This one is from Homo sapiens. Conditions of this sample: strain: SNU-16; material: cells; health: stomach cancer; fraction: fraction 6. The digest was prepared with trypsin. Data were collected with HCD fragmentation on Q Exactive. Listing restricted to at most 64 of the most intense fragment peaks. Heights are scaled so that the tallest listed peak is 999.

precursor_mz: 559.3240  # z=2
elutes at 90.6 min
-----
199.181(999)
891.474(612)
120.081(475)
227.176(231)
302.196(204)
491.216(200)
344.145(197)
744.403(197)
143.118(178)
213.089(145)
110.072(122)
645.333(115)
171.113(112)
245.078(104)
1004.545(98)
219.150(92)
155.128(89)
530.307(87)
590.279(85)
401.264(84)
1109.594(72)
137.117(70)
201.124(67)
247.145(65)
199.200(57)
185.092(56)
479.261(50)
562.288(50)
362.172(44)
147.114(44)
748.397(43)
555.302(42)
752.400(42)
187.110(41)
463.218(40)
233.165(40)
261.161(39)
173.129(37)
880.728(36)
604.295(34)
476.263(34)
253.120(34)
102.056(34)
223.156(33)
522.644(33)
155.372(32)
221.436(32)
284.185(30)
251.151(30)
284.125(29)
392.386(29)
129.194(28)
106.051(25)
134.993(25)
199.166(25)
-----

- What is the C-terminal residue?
  K, that is, lysine.

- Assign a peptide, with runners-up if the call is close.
  * IIFVDEVFK(+8) (0.99)

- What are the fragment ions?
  [(102.06, "imm(E)"), (120.08, "imm(F)"), (137.12, "y1-H2O"), (155.13, "y1"), (199.18, "a2"), (219.15, "FV-CO internal"), (227.18, "b2"), (233.17, "IF-CO internal"), (245.08, "DE internal"), (247.15, "FV internal"), (261.16, "IF internal"), (284.19, "y2-H2O"), (302.20, "y2"), (344.15, "VDE internal"), (362.17, "FVD internal"), (401.26, "y3"), (491.22, "FVDE internal"), (530.31, "y4"), (645.33, "y5"), (744.40, "y6"), (891.47, "y7"), (1004.55, "y8")]

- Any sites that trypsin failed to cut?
  No missed cleavages.

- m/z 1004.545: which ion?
  You are looking at y8 at m/z 1004.545, which corresponds to the last 8 residues (IFVDEVFK), charge 1+.

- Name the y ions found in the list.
  y1, y2, y3, y4, y5, y6, y7 and y8.